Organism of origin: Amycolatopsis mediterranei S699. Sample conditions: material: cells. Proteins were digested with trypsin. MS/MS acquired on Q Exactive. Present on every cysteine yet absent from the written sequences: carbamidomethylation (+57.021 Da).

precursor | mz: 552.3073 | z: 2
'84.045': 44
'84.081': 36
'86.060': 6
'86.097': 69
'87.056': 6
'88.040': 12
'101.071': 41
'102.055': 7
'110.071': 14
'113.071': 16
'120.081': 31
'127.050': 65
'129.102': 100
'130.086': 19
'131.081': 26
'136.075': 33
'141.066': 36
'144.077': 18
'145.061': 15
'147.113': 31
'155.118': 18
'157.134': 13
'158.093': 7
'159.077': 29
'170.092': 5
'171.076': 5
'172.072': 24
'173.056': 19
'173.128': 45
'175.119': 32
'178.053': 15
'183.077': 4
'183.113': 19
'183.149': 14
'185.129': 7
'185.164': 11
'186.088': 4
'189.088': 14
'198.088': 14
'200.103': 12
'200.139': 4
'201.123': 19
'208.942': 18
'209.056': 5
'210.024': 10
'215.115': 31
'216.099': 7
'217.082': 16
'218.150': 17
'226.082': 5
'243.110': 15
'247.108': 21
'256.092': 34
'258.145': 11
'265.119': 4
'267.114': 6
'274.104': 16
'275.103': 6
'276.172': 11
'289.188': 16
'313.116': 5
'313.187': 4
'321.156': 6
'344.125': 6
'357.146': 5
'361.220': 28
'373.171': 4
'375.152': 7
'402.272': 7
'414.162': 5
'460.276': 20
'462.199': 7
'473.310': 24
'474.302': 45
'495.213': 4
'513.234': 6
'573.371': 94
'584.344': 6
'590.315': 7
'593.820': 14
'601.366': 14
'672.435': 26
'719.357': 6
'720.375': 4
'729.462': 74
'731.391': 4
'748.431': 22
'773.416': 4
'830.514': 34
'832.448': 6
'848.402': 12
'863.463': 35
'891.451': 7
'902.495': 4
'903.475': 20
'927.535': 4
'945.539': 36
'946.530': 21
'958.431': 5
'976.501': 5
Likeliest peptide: GTDTGVVLSVR
Certainty: 99%
Competing matches: none close
PTMs: none; Elemental formula: C46H82N14O17; Theoretical neutral mass: 1102.5982 Da; Backbone bonds with an ion: 8 of 10; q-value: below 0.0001; Taxon: Amycolatopsis mediterranei; Measured neutral mass: 1102.600 Da
Assigned peaks: y5 at 573.371 | y7 at 729.462 | imm(L/I) at 86.097 | y4 at 474.302 | y9 at 945.539 | b2-H2O at 141.066 | y8 at 830.514 | b3-H2O at 256.092 | y1 at 175.119 | b2 at 159.077 | y3 at 361.220 | a2 at 131.081 | y6 at 672.435 | b3 at 274.104 | imm(D) at 88.040 | TGV internal at 258.145 | y1-NH3 at 158.093 | b4 at 375.152 | b6-H2O at 513.234 | b4-H2O at 357.146 | b5-H2O at 414.162 | y9-H2O at 927.535 | DTGV internal at 373.171